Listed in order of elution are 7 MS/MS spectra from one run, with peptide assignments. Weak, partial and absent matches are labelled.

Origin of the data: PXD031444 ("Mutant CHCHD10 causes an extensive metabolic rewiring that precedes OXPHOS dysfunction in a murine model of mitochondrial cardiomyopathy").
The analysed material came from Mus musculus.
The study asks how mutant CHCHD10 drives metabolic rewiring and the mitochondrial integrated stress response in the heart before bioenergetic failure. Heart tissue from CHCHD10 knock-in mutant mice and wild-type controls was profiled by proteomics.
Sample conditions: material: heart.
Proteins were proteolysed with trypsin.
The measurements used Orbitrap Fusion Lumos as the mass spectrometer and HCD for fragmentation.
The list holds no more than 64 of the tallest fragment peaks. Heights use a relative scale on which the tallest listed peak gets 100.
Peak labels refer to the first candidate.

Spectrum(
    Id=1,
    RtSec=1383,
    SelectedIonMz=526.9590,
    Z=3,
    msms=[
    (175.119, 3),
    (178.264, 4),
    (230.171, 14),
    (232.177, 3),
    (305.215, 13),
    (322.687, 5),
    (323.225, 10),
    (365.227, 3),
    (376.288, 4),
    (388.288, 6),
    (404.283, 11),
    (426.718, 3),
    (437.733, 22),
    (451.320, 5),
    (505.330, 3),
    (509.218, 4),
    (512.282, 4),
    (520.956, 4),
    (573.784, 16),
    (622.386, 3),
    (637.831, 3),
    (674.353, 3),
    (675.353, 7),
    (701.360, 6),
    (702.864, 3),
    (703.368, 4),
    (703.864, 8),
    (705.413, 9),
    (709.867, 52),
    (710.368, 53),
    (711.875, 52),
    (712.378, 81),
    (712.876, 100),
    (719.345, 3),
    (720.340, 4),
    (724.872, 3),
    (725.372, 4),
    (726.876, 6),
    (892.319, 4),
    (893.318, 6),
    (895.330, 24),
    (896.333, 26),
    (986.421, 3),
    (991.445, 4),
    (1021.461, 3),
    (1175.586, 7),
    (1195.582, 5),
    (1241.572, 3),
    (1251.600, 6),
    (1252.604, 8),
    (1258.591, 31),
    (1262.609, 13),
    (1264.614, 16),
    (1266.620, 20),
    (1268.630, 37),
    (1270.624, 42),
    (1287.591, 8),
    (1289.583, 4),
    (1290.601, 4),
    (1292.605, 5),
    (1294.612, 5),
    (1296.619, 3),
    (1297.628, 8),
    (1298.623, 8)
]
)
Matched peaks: none made
Possible identities: none found

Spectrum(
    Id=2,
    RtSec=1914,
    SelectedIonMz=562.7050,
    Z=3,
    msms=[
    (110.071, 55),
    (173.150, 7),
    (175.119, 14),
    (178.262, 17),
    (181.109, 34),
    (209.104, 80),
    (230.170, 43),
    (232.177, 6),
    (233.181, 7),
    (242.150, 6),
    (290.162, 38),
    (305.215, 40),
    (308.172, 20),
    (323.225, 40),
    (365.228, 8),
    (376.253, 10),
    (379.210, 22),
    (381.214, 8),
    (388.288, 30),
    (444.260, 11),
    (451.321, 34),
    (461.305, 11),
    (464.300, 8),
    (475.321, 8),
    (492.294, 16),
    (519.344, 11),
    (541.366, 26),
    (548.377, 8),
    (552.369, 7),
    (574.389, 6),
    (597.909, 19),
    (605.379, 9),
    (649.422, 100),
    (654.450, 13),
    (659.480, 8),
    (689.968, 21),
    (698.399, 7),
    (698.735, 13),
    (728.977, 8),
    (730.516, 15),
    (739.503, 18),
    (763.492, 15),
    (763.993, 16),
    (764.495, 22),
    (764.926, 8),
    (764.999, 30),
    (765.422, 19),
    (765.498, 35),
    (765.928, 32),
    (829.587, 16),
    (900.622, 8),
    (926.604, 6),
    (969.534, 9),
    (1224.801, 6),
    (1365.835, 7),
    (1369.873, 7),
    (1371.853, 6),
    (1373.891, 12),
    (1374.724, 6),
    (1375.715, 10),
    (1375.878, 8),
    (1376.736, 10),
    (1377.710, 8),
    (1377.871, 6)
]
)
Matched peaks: 451.321 (y1) | 552.369 (y2) | 649.422 (y3) | 541.366 (y4^2+) | 597.909 (y5^2+) | 654.450 (y6^2+) | 689.968 (y7^2+) | 739.503 (y8^2+) | 209.104 (b2) | 308.172 (b3) | 379.210 (b4) | 492.294 (b5) | 605.379 (b6) | 519.344 (b7^2+) | 290.162 (b3-H2O) | 181.109 (a2) | 464.300 (a5) | 242.150 (internal-AVA) | 659.480 (internal-LLK[TMTpro]) | 730.516 (internal-ALLK[TMTpro]) | 110.071 (immonium H) | 305.215 (cleaved tag)
Possible identities: {"HAVALLK[TMTpro]PTK[TMTpro]": "very high"}
Molecular formula: C66[13C]14H138N16[15N]4O18
Calculated mass: 1685.0849 Da
Stretches of unproven order: H1-A2

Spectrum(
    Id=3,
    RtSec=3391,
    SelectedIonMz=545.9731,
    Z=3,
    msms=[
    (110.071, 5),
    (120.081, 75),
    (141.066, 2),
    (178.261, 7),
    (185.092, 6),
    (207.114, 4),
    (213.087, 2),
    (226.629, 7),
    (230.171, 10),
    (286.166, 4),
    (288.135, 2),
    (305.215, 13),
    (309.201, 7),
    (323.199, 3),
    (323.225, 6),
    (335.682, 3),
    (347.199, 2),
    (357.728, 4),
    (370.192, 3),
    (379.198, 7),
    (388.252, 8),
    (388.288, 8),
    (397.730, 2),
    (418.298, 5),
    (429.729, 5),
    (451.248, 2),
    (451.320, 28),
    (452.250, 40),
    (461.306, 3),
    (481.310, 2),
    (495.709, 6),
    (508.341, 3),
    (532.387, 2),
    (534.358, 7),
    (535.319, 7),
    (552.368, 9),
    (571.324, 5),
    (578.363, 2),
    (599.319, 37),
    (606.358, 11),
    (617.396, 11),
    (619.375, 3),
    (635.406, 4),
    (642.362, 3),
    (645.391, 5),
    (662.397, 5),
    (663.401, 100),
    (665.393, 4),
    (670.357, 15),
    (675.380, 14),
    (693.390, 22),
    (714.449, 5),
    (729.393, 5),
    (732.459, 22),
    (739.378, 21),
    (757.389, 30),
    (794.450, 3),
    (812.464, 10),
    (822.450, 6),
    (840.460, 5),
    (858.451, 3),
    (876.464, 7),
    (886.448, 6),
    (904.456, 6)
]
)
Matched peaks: 451.320 (y1) | 552.368 (y2) | 635.406 (y3) | 732.459 (y4) | 452.250 (b1) | 599.319 (b2) | 670.357 (b3) | 757.389 (b4) | 904.456 (b5) | 534.358 (y2-H2O) | 617.396 (y3-H2O) | 309.201 (y3-H2O^2+) | 714.449 (y4-H2O) | 357.728 (y4-H2O^2+) | 535.319 (b2-CH4SO) | 606.358 (b3-CH4SO) | 693.390 (b4-CH4SO) | 739.378 (b4-H2O) | 840.460 (b5-CH4SO) | 886.448 (b5-H2O) | 571.324 (a2) | 642.362 (a3) | 729.393 (a4) | 876.464 (a5) | 185.092 (internal-T[Dehydrated]T) | 120.081 (immonium F) | 305.215 (cleaved tag)
Possible identities: {"[TMTpro]-M[Oxidation]FASFPT[Dehydrated]TK[TMTpro]": "moderate", "[TMTpro]-M[Oxidation]FASFPTT[Dehydrated]K[TMTpro]": "very low"}

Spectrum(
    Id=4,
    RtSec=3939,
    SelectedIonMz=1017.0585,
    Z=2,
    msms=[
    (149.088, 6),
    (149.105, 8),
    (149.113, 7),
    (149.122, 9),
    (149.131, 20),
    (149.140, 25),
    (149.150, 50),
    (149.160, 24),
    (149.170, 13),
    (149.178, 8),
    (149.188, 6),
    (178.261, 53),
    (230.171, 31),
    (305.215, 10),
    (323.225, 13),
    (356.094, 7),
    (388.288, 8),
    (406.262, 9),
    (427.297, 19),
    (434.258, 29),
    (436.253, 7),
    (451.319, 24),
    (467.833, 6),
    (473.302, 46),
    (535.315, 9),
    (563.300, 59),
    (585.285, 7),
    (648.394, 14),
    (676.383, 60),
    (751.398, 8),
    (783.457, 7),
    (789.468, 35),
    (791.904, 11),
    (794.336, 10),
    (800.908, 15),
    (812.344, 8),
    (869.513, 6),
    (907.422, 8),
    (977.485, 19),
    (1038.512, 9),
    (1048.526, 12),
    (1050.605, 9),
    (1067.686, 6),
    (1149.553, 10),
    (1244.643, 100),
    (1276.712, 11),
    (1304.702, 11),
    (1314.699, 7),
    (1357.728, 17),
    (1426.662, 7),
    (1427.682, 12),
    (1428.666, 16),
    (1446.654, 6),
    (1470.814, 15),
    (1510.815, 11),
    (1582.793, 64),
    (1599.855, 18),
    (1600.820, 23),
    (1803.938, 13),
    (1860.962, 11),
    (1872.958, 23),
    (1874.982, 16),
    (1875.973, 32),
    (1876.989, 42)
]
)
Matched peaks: 451.319 (y1) | 751.398 (y3) | 977.485 (y5) | 1048.526 (y6) | 1244.643 (y8) | 1357.728 (y9) | 1470.814 (y10) | 1599.855 (y11) | 434.258 (b1) | 563.300 (b2) | 676.383 (b3) | 789.468 (b4) | 1582.793 (b11) | 406.262 (a1) | 648.394 (a3) | 305.215 (cleaved tag)
Possible identities: {"[TMTpro]-EEIIPVAPEYDK[TMTpro], carrying a sodium ion in place of a proton (+21.982 Da) at an undetermined site": "high"}

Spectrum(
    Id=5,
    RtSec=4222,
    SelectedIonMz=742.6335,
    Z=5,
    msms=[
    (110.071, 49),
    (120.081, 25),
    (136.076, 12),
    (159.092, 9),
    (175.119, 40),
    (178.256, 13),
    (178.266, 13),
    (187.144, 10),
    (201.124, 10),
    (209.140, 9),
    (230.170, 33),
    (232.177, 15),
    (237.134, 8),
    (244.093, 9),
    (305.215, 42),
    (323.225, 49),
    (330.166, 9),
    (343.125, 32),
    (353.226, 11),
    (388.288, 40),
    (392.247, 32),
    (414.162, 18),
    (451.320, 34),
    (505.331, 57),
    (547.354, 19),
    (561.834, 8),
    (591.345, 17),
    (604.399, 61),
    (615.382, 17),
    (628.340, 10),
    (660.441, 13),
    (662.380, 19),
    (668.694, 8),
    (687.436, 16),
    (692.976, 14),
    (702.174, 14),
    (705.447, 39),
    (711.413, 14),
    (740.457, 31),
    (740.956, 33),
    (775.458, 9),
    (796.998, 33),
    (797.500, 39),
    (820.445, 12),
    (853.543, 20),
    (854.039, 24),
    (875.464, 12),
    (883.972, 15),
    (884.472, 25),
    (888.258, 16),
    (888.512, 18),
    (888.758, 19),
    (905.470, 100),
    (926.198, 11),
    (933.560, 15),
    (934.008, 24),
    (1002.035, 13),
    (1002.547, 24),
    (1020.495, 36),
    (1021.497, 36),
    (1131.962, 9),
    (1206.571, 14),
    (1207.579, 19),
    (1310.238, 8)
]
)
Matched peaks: 175.119 (y1) | 591.345 (y5) | 905.470 (y8) | 1020.495 (y9) | 1206.571 (y10) | 883.972 (y12^2+) | 1002.035 (y14^2+) | 392.247 (b1) | 505.331 (b2) | 604.399 (b3) | 705.447 (b4) | 933.560 (b6) | 740.457 (b9^2+) | 796.998 (b10^2+) | 853.543 (b11^2+) | 875.464 (y12-NH3^2+) | 687.436 (b4-H2O) | 201.124 (internal-VT) | 209.140 (internal-HV-CO) | 237.134 (internal-HV) | 330.166 (internal-TLD) | 547.354 (internal-GGK[TMTpro]) | 660.441 (internal-VQK[TMTpro]) | 662.380 (internal-DGGK[TMTpro]) | 797.500 (internal-HVQK[TMTpro]) | 110.071 (immonium H) | 159.092 (immonium W) | 305.215 (cleaved tag) | 740.956 (b9^2+ 13C) | 854.039 (b11^2+ 13C) | 884.472 (y12^2+ 13C) | 1021.497 (y9 13C) | 1207.579 (y10 13C)
Possible identities: {"[TMTpro]-SLVTLDGGK[TMTpro]LIHVQK[TMTpro]WN[Deamidated]GQETTLTR at M+1": "high"}
Molecular formula: C147[13C]21H278N38[15N]6O48
Calculated mass: 3707.1192 Da
Stretches of unproven order: L5-D6, G7-K9, H12-V13, Q14-K15, G18-E20, T21-T24

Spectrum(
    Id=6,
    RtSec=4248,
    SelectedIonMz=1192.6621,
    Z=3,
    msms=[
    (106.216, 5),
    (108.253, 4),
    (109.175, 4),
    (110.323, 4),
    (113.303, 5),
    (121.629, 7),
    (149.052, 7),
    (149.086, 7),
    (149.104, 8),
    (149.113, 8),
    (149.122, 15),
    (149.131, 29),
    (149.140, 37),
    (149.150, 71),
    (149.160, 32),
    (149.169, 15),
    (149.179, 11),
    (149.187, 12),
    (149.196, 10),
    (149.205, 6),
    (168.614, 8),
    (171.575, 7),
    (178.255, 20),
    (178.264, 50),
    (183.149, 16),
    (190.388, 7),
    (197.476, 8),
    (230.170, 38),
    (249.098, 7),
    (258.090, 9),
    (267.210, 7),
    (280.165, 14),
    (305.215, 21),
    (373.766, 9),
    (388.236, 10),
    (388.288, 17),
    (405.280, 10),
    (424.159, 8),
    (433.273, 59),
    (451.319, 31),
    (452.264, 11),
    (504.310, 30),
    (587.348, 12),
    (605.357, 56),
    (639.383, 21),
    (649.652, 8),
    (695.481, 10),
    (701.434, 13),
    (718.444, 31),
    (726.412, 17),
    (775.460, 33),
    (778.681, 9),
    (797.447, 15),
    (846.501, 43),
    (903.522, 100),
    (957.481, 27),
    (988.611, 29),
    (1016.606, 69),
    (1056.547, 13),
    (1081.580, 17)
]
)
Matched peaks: 451.319 (y1) | 639.383 (y3) | 726.412 (y4) | 797.447 (y5) | 957.481 (y6) | 1056.547 (y7) | 433.273 (b1) | 504.310 (b2) | 605.357 (b3) | 718.444 (b4) | 775.460 (b5) | 846.501 (b6) | 903.522 (b7) | 1016.606 (b8) | 587.348 (b3-H2O) | 405.280 (a1) | 988.611 (a8) | 258.090 (internal-PC[Carbamidomethyl]) | 305.215 (cleaved tag)
Possible identities: {"[TMTpro]-QATLGAGLPISTPC[Carbamidomethyl]TTVNK[TMTpro]VC[Carbamidomethyl]ASGMK[TMTpro] at M+1": "high"}
Molecular formula: C135[13C]21H267N35[15N]6O46S3
Calculated mass: 3573.9503 Da
Stretches of unproven order: P9-K19, G24-M25

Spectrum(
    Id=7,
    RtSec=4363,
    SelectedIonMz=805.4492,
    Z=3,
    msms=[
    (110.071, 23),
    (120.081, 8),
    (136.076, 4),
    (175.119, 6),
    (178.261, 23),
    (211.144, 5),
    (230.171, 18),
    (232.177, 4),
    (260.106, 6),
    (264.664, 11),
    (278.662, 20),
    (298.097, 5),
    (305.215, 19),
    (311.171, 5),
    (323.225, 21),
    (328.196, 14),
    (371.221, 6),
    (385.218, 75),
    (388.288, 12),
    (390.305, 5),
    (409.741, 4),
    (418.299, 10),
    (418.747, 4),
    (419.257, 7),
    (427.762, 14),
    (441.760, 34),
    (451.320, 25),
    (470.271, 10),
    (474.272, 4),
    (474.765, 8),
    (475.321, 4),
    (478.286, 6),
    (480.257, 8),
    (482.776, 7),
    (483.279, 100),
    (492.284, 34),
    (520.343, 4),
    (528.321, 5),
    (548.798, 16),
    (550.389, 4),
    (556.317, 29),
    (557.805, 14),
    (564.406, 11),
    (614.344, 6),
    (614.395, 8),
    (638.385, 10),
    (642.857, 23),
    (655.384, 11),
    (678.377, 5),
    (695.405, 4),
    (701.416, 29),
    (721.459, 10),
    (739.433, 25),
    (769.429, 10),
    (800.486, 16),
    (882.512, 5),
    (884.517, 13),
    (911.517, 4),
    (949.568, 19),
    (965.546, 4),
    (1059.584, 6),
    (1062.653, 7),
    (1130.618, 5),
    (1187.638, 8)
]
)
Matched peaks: 701.416 (y3) | 800.486 (y4) | 1059.584 (y6) | 1130.618 (y7) | 1187.638 (y8) | 419.257 (b2) | 556.317 (b3) | 278.662 (b3^2+) | 655.384 (b4) | 328.196 (b4^2+) | 769.429 (b5) | 385.218 (b5^2+) | 882.512 (b6) | 441.760 (b6^2+) | 492.284 (b7^2+) | 557.805 (b8^2+) | 614.344 (b9^2+) | 642.857 (b10^2+) | 678.377 (b11^2+) | 911.517 (y5-NH3) | 965.546 (b7-H2O) | 483.279 (b7-H2O^2+) | 548.798 (b8-H2O^2+) | 528.321 (a3) | 260.106 (internal-MQ) | 520.343 (internal-SK[TMTpro]) | 110.071 (immonium H) | 136.076 (immonium Y) | 305.215 (cleaved tag)
Possible identities: {"[TMTpro]-GGHVNLTMLGAMQVSK[TMTpro]Y": "very high"}
Molecular formula: C94[13C]14H178N24[15N]4O29S2
Calculated mass: 2413.3107 Da
Termini: one end was not made by the enzyme
Stretches of unproven order: G1-G2, M12-Q13, S15-Y17